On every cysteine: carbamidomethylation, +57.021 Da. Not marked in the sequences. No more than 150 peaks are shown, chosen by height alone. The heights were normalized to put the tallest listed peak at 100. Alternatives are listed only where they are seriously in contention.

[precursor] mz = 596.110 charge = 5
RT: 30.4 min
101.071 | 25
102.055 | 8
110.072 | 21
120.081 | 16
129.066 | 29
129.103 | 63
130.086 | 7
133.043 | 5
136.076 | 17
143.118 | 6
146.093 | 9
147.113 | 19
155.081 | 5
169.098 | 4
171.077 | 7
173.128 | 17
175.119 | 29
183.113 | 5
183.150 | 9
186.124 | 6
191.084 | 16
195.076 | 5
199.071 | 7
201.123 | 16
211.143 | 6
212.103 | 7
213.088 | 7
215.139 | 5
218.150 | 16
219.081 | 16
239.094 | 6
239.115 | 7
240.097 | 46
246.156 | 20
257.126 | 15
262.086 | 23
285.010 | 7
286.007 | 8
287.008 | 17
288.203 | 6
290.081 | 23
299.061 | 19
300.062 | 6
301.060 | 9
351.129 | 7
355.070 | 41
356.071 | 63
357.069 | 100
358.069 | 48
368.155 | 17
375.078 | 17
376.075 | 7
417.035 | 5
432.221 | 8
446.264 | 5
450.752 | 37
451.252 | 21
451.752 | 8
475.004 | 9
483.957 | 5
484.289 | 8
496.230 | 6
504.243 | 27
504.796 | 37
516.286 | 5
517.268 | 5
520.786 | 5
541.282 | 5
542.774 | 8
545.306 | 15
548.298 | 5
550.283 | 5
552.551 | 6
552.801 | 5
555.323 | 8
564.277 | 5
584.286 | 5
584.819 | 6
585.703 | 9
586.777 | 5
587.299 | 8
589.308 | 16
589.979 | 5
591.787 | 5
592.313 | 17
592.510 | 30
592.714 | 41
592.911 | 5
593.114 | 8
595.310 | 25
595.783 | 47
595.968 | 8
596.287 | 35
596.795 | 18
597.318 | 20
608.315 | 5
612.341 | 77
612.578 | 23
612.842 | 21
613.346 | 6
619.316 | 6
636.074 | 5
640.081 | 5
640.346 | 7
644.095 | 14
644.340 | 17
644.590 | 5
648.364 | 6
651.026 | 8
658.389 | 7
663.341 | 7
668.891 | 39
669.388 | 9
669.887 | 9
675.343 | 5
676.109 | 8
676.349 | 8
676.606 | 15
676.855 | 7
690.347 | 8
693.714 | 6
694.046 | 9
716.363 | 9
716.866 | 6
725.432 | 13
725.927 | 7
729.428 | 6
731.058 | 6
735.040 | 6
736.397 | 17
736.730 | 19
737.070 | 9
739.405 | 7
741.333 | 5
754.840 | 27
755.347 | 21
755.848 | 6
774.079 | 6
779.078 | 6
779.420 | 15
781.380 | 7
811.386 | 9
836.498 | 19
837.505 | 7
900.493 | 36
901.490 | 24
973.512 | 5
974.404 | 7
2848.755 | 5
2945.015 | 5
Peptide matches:
  QQQQ(+0.98)QQQQRSEELLAERKPGPLEAR, 20%
  QQQQQ(+0.98)QQQRSEELLAERKPGPLEAR, 20%
  QQQQQQ(+0.98)QQRSEELLAERKPGPLEAR, 20%
  QQQQQQQ(+0.98)QRSEELLAERKPGPLEAR, 10%
  none of these, 30%
Peak identities under the best match:
a1	101.071
immonium E	102.055
y1	175.119
b2-H2O	239.115
b2-NH3	240.097
y2	246.156
b2	257.126
b3-NH3	368.155
y12+++	446.264
y13+++	483.957
y13+++ isotope	484.289
internal QQQR	541.282
b9++	591.787
prec-H2O^5	592.510
prec-NH3^5	592.714
prec-NH3^5 isotope	592.911
prec-NH3^5 2nd isotope	593.114
y11++	612.341
y11++ isotope	612.842
y11++ 2nd isotope	613.346
y17+++	651.026
y12++	668.891
y12++ isotope	669.388
y12++ 2nd isotope	669.887
y18+++	693.714
y18+++ isotope	694.046
y13++	725.432
y19+++	736.397
y19+++ isotope	736.730
y19+++ 2nd isotope	737.070
y7	739.405
b19+++	779.078

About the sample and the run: The sample derives from Homo sapiens. The sample was digested using trypsin. Fragmentation by HCD.